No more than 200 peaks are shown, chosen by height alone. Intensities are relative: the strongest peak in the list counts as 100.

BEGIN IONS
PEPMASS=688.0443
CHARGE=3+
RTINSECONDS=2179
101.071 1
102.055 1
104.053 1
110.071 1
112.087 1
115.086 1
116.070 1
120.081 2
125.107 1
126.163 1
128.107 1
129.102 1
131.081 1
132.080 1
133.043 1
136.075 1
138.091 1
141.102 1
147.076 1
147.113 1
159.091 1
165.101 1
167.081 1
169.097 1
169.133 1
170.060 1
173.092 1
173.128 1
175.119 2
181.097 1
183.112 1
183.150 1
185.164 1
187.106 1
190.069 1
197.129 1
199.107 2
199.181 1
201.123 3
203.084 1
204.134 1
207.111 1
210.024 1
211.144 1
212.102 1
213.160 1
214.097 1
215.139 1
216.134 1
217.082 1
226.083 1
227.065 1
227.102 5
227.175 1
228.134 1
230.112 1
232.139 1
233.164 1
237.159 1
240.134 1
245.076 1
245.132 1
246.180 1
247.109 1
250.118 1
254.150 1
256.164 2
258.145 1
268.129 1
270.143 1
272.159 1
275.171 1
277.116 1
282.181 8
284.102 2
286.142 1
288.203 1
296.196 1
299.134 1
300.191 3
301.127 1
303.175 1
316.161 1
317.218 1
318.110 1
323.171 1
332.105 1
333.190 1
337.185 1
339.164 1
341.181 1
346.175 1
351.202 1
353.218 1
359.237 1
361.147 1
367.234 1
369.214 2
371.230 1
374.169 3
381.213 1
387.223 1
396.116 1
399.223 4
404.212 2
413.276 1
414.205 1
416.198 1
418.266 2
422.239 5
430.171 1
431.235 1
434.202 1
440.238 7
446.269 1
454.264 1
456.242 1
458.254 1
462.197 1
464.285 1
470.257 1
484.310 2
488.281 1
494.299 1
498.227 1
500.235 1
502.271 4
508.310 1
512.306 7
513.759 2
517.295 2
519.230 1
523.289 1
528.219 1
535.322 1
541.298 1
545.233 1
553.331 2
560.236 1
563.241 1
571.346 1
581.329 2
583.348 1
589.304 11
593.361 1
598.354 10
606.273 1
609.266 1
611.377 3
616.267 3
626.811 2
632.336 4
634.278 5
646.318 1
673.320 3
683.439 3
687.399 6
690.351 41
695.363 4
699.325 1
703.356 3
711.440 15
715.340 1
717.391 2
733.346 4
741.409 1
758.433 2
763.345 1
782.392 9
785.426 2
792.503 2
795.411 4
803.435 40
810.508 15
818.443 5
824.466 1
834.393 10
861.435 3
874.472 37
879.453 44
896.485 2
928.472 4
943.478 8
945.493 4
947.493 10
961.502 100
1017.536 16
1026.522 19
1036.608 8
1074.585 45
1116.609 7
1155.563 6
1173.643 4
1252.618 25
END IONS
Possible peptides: {"KAPSTLIVPEFPSNYTAVK": "99%"}
Molecular formula: C96H152N22O28; Theoretical neutral mass: 2061.1146 Da; Intensity explained: 37%; Bond coverage: 13 of 18; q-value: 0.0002; Protein match: Mitochondrial ATP synthase subunit delta (PPAR00522_LOCUS737, E6PBK6); Protein positions: 40-58; Precursor neutral mass: 2061.111 Da
Peaks accounted for:
- 879.45: y8
- 874.47: y16-H2O^2
- 1252.62: y11
- 1026.52: y9
- 711.44: b7
- 810.51: b8
- 598.35: b6
- 782.39: y7
- 1036.61: b10
- 440.24: y8^2
- 512.31: internal PSTLI
- 1155.56: y10
- 634.28: internal PSNYTA
- 695.36: y6
- 399.22: internal PSTL
- 611.38: internal PSTLIV
- 300.19: y3-NH3
- 861.44: y8-H2O
- 683.44: a7
- 201.12: y4-NH3^2
- 374.17: internal PEF
- 120.08: immonium F
- 626.81: y11^2
- 581.33: y5
- 792.50: b8-H2O
- 513.76: y9^2
- 418.27: y4
- 741.41: b14^2
- 462.20: internal PSNY
- 129.10: y1-H2O
- 254.15: internal TAV-H2O
- 136.08: immonium Y
- 272.16: internal TAV
- 299.13: internal PSN
- 183.11: b2-NH3
- 147.11: y1
- 563.24: internal PSNYT
- 317.22: y3
- 246.18: y2
- 102.06: immonium E
Probably mixed in: WNEIMADIEAGK (2+), giving y2 204.13, y3 275.17, b2 301.13, y4 404.21, b3 430.17, y5 517.30, y7 703.36

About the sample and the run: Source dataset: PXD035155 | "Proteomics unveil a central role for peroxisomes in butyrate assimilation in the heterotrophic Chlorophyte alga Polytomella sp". The specimen is from Polytomella sp. SAG 198.80. Digestion was done with trypsin. Note that the instrument was Q Exactive HF.